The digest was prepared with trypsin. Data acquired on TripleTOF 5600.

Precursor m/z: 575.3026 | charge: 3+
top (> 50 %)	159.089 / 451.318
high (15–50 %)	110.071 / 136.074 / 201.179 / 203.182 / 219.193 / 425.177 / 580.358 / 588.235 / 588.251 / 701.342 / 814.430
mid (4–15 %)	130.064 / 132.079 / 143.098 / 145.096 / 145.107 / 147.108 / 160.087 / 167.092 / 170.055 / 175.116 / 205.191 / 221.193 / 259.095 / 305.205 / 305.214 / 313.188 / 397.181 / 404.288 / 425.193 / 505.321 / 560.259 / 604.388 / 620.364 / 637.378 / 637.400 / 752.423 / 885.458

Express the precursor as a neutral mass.
Neutral mass: 1722.886 Da; formula: (m/z − 1.00728) × 3.

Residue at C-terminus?
K (lysine).

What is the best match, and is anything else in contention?
1. TEGHYIIASDWK[iTRAQ8plex] (prob. 0.99)

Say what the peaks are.
451.318: y1, 637.400: y2, 752.423: y3, 425.177: b4, 588.235: b5, 885.458: b8, 620.364: y2-NH3, 397.181: a4, 110.071: imm(H), 136.074: imm(Y), 159.089: imm(W), 305.214: intact tag